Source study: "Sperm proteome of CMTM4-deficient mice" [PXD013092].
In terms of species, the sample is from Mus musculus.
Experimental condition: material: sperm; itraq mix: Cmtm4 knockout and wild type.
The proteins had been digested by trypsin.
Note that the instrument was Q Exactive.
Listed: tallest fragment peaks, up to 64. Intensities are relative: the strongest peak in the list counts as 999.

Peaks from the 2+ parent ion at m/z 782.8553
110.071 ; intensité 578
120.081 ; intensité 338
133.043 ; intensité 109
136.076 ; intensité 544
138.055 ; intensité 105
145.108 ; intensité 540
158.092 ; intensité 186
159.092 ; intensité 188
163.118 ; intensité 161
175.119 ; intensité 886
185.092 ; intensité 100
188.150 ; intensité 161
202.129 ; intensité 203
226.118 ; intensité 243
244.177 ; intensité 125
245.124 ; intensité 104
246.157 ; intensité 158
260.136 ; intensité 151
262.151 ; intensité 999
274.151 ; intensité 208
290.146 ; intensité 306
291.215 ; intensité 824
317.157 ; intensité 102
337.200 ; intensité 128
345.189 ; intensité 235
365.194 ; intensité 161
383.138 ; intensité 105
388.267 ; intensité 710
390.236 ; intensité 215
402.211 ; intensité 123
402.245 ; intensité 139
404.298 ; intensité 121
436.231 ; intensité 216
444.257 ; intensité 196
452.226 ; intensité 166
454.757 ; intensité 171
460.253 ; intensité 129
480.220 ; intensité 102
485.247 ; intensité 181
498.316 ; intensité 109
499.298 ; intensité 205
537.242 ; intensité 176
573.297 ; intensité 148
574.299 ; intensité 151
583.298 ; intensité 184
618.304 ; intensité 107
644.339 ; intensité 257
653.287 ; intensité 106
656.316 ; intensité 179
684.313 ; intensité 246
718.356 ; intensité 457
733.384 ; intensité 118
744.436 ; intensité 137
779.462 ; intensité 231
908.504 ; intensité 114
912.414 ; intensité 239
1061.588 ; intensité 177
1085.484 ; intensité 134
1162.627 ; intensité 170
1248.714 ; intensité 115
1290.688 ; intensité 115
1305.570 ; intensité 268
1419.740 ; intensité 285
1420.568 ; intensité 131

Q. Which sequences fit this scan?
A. (itraq4)-N(deam)GYGFVEFEDSR, almost certain, 99%

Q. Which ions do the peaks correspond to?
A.
262.15  y2
175.12  y1
136.08  Imm-Y
145.11  intact tag
120.08  Imm-F
1305.57  y11
684.31  b5
912.41  b7
158.09  y1-NH3
656.32  a5
537.24  b4
452.23  a3
260.14  b1
1085.48  y9
653.29  y5
245.12  y2-NH3
480.22  b3
317.16  b2